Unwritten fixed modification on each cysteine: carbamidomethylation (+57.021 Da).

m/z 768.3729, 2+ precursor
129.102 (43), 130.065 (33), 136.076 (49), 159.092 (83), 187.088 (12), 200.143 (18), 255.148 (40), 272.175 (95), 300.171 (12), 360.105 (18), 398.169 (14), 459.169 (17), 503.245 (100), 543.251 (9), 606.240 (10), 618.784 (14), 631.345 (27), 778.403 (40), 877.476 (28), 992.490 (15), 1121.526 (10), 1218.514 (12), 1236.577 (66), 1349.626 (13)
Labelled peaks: 503.245 = y5; 272.175 = a2; 159.092 = immonium W; 1236.577 = y11; 129.102 = y1-H2O; 778.403 = y7; 877.476 = y8; 631.345 = y6; 360.105 = int(DED); 459.169 = int(DEDV); 992.490 = y9; 618.784 = y11++; 300.171 = b2; 1121.526 = y10
Rank 1: WLDEDVFKPSGDK
Estimated confidence: 99%
Monoisotopic mass: 1534.7304 Da; Precursor mass error: +0.6 ppm; Explained intensity: 73%; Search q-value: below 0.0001; Species: Streptococcus mutans; Precursor neutral mass: 1534.731 Da; Stretches of unproven order: W1-L2, P9-K13

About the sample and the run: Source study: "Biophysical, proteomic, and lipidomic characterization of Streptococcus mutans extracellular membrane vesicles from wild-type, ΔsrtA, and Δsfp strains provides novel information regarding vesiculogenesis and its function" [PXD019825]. Biological source: Streptococcus mutans serotype C. Sample conditions: material: cytoplasmic membrane; medium: Terleckyj defined medium; genotype: srtA deletion. The protein sample was treated with trypsin for digestion. The peptides were measured on Q Exactive HF.